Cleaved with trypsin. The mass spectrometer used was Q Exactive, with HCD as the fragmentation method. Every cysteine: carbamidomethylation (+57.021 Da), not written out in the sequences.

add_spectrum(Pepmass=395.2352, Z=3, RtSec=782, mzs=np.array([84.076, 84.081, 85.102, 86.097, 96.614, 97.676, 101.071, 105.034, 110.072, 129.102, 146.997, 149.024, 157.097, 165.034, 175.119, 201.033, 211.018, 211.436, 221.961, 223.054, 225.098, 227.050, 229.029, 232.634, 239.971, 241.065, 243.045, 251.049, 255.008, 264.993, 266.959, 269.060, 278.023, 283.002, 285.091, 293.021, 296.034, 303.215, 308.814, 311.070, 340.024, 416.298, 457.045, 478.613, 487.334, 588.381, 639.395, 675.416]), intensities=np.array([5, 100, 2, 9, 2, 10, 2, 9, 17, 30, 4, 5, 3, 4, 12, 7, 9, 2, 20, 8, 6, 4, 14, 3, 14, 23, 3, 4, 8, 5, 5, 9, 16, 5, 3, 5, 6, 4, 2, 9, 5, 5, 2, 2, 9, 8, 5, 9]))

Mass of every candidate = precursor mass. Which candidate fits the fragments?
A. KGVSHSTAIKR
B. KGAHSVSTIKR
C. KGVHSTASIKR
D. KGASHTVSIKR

A, that is, KGVSHSTAIKR. Matching b and y ions: 6 for A, 3 for B, 4 for C and 3 for D.

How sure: 99%
Interpreted peaks: imm K-NH3 at 84.081 | imm L/I at 86.097 | imm H at 110.072 | y1+ at 175.119 | y2+ at 303.215 | y3+ at 416.298 | y4+ at 487.334 | y5+ at 588.381 | y6+ at 675.416